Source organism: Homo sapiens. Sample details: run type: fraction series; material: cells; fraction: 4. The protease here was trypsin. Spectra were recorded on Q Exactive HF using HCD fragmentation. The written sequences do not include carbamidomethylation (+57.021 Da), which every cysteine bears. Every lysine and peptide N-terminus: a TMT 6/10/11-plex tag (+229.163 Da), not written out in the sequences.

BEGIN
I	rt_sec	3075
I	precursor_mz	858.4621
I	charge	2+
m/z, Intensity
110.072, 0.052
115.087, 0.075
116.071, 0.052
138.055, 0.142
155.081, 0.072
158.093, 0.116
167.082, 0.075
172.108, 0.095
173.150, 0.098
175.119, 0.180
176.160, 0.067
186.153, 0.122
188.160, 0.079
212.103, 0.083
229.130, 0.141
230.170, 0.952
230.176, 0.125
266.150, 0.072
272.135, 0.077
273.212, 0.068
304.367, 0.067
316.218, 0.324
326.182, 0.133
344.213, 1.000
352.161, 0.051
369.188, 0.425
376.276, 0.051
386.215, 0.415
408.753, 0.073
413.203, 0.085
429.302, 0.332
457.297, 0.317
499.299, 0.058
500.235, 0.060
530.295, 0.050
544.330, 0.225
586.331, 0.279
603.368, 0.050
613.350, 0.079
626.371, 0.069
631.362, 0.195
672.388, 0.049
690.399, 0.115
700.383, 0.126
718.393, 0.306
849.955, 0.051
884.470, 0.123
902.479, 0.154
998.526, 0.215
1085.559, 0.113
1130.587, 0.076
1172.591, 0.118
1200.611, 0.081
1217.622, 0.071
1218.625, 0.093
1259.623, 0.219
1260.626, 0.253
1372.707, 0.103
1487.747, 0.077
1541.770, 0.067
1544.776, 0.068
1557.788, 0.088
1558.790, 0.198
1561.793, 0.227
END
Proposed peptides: {"NISSSPSVESLPGGR": "firm"}
Calculated monoisotopic mass: 1714.9053 Da
Error: +2.6 ppm
Matched intensity: 74%
Cleavages seen: 10 of 14
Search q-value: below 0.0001
Protein: TBC1 domain family member 5 (TBC1D5, Q92609)
Protein positions: 535-549
Stretches of unproven order: P6-S7, V8-E9, P12-G14
Annotation:
m/z 175.119: y1
m/z 386.215: y4
m/z 499.299: y5
m/z 586.331: y6
m/z 998.526: y10
m/z 1085.559: y11
m/z 1172.591: y12
m/z 1259.623: y13
m/z 1372.707: y14
m/z 344.213: b1
m/z 457.297: b2
m/z 544.330: b3
m/z 631.362: b4
m/z 718.393: b5
m/z 902.479: b7
m/z 1130.587: b9
m/z 1217.622: b10
m/z 158.093: y1-NH3
m/z 272.135: y3-NH3
m/z 369.188: y4-NH3
m/z 613.350: b4-H2O
m/z 700.383: b5-H2O
m/z 884.470: b7-H2O
m/z 316.218: a1
m/z 429.302: a2
m/z 603.368: a4
m/z 690.399: a5
m/z 849.955: precursor-NH3^2
m/z 155.081: internal-PG
m/z 212.103: internal-PGG
m/z 413.203: internal-PSVE
m/z 500.235: internal-PSVES
m/z 230.170: tag ion
m/z 1218.625: b10 M+1
m/z 1260.626: y13 M+1